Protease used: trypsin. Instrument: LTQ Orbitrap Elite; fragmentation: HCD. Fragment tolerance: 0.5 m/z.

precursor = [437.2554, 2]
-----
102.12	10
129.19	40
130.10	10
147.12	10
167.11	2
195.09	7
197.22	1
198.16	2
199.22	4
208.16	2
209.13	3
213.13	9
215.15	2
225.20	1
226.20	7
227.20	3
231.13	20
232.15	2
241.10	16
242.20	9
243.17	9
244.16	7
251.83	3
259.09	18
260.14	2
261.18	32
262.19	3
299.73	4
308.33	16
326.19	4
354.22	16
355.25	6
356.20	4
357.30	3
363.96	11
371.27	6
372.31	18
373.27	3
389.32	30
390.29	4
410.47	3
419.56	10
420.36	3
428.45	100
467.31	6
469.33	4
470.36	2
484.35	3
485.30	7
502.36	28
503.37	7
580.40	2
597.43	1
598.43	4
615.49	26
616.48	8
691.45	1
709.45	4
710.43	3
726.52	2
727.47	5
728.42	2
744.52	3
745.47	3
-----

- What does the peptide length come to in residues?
  7 residues long.

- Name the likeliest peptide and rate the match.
  - EELLKNK (99%)

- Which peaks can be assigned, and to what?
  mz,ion
428.45,precursor-H2O^2+
129.19,y1-H2O
261.18,y2
389.32,y3
502.36,y4
615.49,y5
231.13,a2
259.09,b2
372.31,b3 or y3-NH3
354.22,b3-H2O
308.33,y5^2+
241.10,b2-H2O
147.12,y1
102.12,a1
616.48,y5 M+1
503.37,y4 M+1
371.27,y3-H2O
467.31,b4-H2O
390.29,y3 M+1
598.43,y5-NH3
709.45,b6-H2O
744.52,y6
484.35,y4-H2O
251.83,y4^2+
726.52,y6-H2O

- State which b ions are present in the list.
  b2.

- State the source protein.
  Large ribosomal subunit protein uL22 (rplV, B8I7Y4, Ruminiclostridium cellulolyticum), residues 9 to 15.

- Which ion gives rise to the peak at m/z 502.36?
  For m/z 502.36, the assignment is y4: the last 4 residues (LKNK), charge 1+.